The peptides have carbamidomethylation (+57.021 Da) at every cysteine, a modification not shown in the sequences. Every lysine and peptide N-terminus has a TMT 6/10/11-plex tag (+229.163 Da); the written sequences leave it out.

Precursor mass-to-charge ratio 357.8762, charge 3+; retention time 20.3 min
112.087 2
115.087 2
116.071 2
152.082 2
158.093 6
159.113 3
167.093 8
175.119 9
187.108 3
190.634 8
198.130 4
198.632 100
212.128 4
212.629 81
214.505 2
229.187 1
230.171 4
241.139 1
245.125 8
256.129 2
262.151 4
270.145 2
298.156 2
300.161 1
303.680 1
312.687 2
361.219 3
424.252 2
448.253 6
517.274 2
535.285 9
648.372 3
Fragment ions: 175.119 y1, 535.285 y4, 648.372 y5, 424.252 b2, 212.629 b2^2+, 158.093 y1-NH3, 112.087 imm(R-NH3), 230.171 whole tag
Likeliest peptide: HGLRGM[Oxidation]R
Match probability: 0.40
Precursor neutral mass: 1070.607 Da

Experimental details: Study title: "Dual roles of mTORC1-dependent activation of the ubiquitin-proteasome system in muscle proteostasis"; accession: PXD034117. Taxonomy: Mus musculus. Cleavage enzyme: trypsin. The spectra were recorded on Q Exactive HF.